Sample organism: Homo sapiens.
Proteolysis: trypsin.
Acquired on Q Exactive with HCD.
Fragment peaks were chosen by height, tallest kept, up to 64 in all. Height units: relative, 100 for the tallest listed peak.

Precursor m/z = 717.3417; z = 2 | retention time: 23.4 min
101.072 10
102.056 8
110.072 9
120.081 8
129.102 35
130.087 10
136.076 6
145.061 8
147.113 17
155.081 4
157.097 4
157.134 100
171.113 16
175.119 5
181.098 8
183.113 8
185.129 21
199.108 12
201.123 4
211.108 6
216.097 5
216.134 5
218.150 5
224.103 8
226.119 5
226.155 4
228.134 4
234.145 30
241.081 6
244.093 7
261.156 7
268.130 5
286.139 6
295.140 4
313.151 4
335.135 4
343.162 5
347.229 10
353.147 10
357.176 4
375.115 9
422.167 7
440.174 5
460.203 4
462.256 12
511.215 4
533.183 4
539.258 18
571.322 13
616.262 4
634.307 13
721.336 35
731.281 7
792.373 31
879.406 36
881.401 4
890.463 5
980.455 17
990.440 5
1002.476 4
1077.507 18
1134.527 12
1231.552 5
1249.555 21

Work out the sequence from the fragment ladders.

Charge 2+ and m/z 717.3417 put the neutral mass of the precursor at 1432.669 Da.

y ladder (C-terminus first), start = water + proton (19.018):
y1 147.113: +128.095 = K
y2 234.145: +87.032 = S
y3 347.229: +113.084 = L/I
y4 462.256: +115.027 = D
y6 634.307: +172.051 = a gap consistent with D + G
y7 721.336: +87.029 = S
y8 792.373: +71.037 = A
y9 879.406: +87.033 = S
y10 980.455: +101.049 = T
y11 1077.507: +97.052 = P
y12 1134.527: +57.020 = G
y13 1249.555: +115.028 = tentatively D
Last y -> MH+ (whole peptide): 184.12 = a gap consistent with A + L/I

From the N-terminus, the b series, with one proton (1.007) as its origin:
b2 185.129: +184.122 = a gap consistent with A + L/I
b4 357.176: +172.047 = a gap consistent with D + G

From these steps alone: <gap 184.122><gap 115.028>GPTSAS<gap 172.051>DLSK. Read L as L or I.

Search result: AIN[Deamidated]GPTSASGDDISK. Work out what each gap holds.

184.122: AI, 184.121 by calculation
115.028: N[Deamidated], 115.027 by calculation
172.051: GD, 172.048 by calculation
Total: 1432.668 Da calculated, 1432.669 Da from the precursor.

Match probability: 99%
Ions assigned: {"157.134": "a2", "879.406": "y9", "129.102": "y1-H2O", "721.336": "y7", "792.373": "y8", "234.145": "y2", "1249.555": "y13", "185.129": "b2", "539.258": "y11 2+", "1077.507": "y11", "980.455": "y10", "147.113": "y1", "171.113": "PT-CO internal", "634.307": "y6", "462.256": "y4", "199.108": "PT internal", "1134.527": "y12", "347.229": "y3", "130.087": "y1-NH3", "375.115": "SGDD internal", "181.098": "PT-H2O internal", "145.061": "SG internal", "183.113": "IS-H2O internal", "286.139": "IN[Deamidated]G internal", "216.134": "y2-H2O", "216.097": "ASG internal", "1231.552": "y13-H2O", "343.162": "GPTS internal", "155.081": "GP internal", "201.123": "IS internal", "357.176": "b4"}